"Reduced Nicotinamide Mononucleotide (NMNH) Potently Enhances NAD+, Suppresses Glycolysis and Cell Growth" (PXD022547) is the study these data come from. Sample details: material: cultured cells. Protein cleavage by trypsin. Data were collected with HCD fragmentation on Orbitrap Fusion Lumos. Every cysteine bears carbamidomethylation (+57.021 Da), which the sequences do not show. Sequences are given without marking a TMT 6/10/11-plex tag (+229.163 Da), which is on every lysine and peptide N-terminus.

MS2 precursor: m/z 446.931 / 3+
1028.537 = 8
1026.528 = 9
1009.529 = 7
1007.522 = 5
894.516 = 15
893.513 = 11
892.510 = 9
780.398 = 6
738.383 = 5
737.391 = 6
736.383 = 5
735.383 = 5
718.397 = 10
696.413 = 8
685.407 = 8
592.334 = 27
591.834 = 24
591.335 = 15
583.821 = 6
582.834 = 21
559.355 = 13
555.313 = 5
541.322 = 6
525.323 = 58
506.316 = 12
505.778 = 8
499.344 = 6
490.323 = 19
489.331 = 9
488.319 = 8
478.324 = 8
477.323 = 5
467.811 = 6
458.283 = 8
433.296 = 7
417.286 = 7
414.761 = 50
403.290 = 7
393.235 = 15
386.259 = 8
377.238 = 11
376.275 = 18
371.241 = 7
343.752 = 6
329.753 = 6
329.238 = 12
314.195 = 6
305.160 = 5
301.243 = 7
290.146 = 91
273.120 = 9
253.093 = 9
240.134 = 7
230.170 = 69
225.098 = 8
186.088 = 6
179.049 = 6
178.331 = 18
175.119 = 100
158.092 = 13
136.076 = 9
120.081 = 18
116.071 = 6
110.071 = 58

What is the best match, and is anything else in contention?
VKFTDDR
Match probability: 99%

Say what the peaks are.
F immonium = 120.081, y1-NH3 = 158.092, y1 = 175.119, cleaved tag = 230.170, y2-NH3 = 273.120, y2 = 290.146, a1 = 301.243, b1 = 329.238, b2²⁺ = 343.752, b3²⁺ = 417.286, b4²⁺ = 467.811, y6²⁺ = 505.778, b5²⁺ = 525.323, b6²⁺ = 582.834

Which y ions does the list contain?
y1, y2 and y6.

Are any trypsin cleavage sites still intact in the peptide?
1 skipped, after K2.